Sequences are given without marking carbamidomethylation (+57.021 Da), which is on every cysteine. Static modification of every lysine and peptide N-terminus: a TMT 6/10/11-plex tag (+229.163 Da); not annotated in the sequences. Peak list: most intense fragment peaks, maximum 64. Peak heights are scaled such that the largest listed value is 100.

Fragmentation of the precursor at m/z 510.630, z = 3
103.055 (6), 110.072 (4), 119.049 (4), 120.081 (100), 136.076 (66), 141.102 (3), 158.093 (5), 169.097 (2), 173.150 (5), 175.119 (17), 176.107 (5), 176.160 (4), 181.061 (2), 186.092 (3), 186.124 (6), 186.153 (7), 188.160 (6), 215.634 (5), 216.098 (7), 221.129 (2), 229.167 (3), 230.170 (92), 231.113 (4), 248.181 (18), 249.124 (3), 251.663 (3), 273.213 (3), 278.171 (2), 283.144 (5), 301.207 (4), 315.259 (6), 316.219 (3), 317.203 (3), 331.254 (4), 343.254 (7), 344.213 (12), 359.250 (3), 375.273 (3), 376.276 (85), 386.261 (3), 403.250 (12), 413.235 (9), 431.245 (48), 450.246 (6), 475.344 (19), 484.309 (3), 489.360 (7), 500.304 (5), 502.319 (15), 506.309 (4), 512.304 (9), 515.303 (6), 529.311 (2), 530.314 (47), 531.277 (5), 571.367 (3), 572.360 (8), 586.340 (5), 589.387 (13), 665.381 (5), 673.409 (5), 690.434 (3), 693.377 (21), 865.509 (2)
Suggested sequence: NSVYFTNVK (0.99)
Modified residues: only the fixed ones
Theoretical neutral mass: 1528.8655 Da
Bond coverage: 8 of 8
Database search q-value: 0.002
Source protein: DUF4399 domain-containing protein (EMIHUDRAFT_431800, R1E2C4)
Explained peaks: 120.081 imm F, 136.076 imm Y, 216.098 internal TN, 221.129 internal FT-CO, 230.170 tag ion, 231.113 internal FT-H2O, 249.124 internal FT, 316.219 a_1, 344.213 b_1, 359.250 y_1-NH3, 376.276 y_1, 403.250 a_2, 413.235 b_2-H2O, 431.245 b_2, 475.344 y_2, 502.319 a_3, 512.304 b_3-H2O, 530.314 b_3, 572.360 y_3-NH3, 589.387 y_3, 665.381 a_4, 673.409 y_4-NH3, 690.434 y_4, 693.377 b_4

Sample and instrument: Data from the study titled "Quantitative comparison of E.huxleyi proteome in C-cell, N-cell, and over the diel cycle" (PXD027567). Sample: Emiliania huxleyi. For digestion, trypsin was used. Measured on Q Exactive HF (HCD).